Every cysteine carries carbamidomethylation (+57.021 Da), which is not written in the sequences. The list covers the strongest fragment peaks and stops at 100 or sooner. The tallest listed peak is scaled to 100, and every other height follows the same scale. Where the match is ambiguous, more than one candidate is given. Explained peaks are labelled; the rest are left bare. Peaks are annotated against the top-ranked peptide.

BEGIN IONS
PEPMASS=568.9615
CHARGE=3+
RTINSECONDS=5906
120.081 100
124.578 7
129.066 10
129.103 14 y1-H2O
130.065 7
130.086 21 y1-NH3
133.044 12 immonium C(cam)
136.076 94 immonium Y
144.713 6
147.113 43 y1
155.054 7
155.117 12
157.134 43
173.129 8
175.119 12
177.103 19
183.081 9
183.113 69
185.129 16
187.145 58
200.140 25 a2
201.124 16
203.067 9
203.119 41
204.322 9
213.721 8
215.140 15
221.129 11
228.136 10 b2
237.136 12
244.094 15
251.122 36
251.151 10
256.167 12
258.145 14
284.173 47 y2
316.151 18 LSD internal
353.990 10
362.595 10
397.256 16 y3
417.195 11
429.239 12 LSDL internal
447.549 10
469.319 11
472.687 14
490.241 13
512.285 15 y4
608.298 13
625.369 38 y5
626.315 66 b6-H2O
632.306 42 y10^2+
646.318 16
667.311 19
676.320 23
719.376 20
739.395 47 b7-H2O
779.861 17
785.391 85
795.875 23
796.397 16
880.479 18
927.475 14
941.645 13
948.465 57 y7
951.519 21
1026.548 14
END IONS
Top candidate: QVTLSDLYCLDLHK (confidence 0.99)
Calculated mass: 1703.8553 Da | Mass error: +4.3 ppm | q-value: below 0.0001 | Protein match: Kelch domain-containing protein 4 (Klhdc4, Q921I2) | Protein's organism: Mus musculus | Precursor neutral mass: 1703.863 Da | Stretches of unproven order: Q1-V2, T3-L4, S5-L7, Y8-C9

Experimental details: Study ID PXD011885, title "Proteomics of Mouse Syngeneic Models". The origin of the sample is Mus musculus. Recorded for this sample: strain: A20; tumor type: B cell lymphoma; extract: membrane-enriched fraction. For digestion, trypsin was used. The mass spectrometer used was Q Exactive, with HCD as the fragmentation method.